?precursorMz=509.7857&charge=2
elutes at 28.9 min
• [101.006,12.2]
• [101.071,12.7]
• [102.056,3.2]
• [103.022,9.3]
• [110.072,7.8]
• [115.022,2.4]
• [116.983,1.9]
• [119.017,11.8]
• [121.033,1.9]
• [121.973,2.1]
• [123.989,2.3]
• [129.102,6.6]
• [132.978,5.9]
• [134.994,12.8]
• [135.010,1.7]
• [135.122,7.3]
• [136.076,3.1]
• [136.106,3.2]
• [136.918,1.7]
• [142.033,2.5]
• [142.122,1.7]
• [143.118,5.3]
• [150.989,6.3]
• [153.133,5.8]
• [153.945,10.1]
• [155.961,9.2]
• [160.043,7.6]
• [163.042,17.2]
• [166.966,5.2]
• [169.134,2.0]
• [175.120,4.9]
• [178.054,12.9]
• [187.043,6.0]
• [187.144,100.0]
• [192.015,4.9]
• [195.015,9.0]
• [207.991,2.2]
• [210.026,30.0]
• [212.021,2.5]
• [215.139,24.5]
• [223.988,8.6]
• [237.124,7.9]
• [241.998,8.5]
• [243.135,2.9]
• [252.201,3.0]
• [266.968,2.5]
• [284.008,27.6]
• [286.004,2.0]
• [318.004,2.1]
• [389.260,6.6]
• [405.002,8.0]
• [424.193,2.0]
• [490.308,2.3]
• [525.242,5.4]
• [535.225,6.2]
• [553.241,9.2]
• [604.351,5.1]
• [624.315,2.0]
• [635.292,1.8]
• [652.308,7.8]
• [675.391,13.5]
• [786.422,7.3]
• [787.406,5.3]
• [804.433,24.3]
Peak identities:
| m/z | ion |
|---|---|
| 153.133 | y1 +K[Label:13C(6)] |
| 252.201 | y2 +V |
| 389.260 | y3 +H |
| 490.308 | y4 +T |
| 604.351 | y5 +N |
| 675.391 | y6 +A |
| 804.433 | y7 +E |
| 215.139 | b2 +TL |
| 135.122 | y1-H2O |
| 136.106 | y1-NH3 |
| 786.422 | y7-H2O |
| 787.406 | y7-NH3 |
| 187.144 | a2 |
| 424.193 | ANTH internal |
| 102.056 | imm(E) |
| 110.072 | imm(H) |
Potential peptides:
1) TLEANTHVK[Label:13C(6)] [very strong]
Formula: C37[13C]6H73N13O15; Monoisotopic mass: 1017.5550 Da; Matched intensity: 40%; Backbone bonds with an ion: 7 of 8; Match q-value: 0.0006; Source protein: Tropomodulin-3 (Tmod3, Q9JHJ0); Species: Mus musculus; Observed mass: 1017.557 Da; Order not shown by the fragments: T1-L2

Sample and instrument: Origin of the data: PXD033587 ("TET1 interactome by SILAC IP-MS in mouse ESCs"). Organism(s): Mus musculus. The sample: material: embryonic stem cells; silac mix: Tet1 FLAG IP (light) vs empty vector IP (heavy). The protease used was trypsin. Note that the data were acquired on LTQ Orbitrap Velos with HCD fragmentation.